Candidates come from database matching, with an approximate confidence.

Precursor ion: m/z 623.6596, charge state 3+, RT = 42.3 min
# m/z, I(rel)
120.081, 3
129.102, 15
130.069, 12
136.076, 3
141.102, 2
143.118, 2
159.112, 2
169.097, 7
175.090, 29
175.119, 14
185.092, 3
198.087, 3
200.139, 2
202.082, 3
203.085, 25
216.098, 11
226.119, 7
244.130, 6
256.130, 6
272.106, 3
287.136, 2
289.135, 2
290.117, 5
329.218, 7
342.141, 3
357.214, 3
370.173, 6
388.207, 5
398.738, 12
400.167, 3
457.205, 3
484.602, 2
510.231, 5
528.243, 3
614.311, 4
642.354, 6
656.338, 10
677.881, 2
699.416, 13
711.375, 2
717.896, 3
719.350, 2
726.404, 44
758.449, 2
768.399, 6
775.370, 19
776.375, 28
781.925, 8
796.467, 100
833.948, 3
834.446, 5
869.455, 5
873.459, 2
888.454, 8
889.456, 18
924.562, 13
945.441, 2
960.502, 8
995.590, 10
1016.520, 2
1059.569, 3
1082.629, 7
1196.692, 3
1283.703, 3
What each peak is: 175.119: y1, 699.416: y6, 796.467: y7, 398.738: y7++, 924.562: y8, 995.590: y9, 1082.629: y10, 1283.703: y12, 642.354: y12++, 677.881: y13++, 726.404: y14++, 833.948: y16++, 203.085: b2, 290.117: b3, 717.896: y14-NH3++, 781.925: y15-NH3++, 272.106: b3-H2O, 400.167: b4-H2O, 175.090: a2, 141.102: internal PA-CO, 169.097: internal PA, 198.087: internal SQ-H2O, 200.139: internal AK, 202.082: internal SN, 216.098: internal SQ, 226.119: internal QP, 256.130: internal PAS, 287.136: internal ASQ, 370.173: internal PASN, 457.205: internal PASNS, 528.243: internal PASNSA, 834.446: y16++ isotope
Best hit: MASQPASNSAKPPTVNIR
Match probability: 0.99
Other possibilities: -
Formula: C78H133N25O26S
Calculated monoisotopic mass: 1867.9574 Da
Precursor mass error: -0.2 ppm
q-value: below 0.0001
Measured neutral mass: 1867.957 Da
Order taken from the database: M1-A2, S7-N8, P13-I17
Likely co-fragmented peptide: VSGLIGEANTQR (2+), giving 244.130: b3, 357.214: b4, 775.370: y7, 888.454: y8

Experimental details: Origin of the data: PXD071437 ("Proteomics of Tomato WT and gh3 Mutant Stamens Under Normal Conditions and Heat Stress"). Origin (species): Solanum lycopersicum. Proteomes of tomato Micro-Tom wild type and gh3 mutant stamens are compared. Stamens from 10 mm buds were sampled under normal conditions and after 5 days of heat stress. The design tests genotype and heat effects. Stamens ground, lysed in SDT buffer, FASP tryptic digestion, nano-UPLC coupled to Q Exactive Plus orbitrap mass spectrometer. Sample conditions: strain: Micro-Tom; material: stamens from 10 mm floral buds. Peptides were generated by digestion with trypsin.